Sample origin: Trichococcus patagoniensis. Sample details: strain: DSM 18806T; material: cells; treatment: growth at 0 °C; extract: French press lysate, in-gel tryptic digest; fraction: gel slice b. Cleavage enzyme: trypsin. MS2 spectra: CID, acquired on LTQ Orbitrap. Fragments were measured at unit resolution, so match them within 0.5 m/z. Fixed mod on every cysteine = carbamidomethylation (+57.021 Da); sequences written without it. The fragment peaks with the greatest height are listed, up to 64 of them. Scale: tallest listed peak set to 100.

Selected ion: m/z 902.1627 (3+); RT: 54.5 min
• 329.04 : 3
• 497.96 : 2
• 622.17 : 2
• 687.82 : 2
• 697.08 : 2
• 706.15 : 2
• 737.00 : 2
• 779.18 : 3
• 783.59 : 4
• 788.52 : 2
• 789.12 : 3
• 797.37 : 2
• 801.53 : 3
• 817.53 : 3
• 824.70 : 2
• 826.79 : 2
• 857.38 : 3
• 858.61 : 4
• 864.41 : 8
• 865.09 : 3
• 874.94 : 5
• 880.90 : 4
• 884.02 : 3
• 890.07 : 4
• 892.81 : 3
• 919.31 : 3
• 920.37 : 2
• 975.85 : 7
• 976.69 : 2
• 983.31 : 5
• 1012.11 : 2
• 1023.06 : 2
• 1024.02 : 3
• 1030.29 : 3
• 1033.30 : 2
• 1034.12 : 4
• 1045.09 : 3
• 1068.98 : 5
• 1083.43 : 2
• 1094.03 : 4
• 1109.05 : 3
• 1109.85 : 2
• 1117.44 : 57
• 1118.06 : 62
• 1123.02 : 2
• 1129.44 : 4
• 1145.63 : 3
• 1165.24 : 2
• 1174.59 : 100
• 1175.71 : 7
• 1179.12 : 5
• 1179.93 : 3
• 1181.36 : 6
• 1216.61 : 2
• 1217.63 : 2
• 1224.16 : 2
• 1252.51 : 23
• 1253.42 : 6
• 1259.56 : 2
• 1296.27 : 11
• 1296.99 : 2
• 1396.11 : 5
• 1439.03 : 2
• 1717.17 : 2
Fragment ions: y8 = 817.53; y11 +VTQ = 1145.63; y20^2+ = 1068.98; y21^2+ +P = 1118.06; y22^2+ +N = 1174.59; y23^2+ +V = 1224.16; y24^2+ +G = 1252.51; y25^2+ +S = 1296.27
Peptide candidates:
  ISGVNPADISVLMVYVTQGKIAKTAE, probability 0.99
Modifications: none; Calculated monoisotopic mass: 2703.4517 Da; Intensity explained: 47%; Bonds covered: 8 of 25; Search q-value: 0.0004; From protein: tRNA uridine 5-carboxymethylaminomethyl modification enzyme MnmG (mnmG, A0A2T5IIG2); Position in protein: 606-631; Species: Trichococcus patagoniensis; Observed mass: 2703.466 Da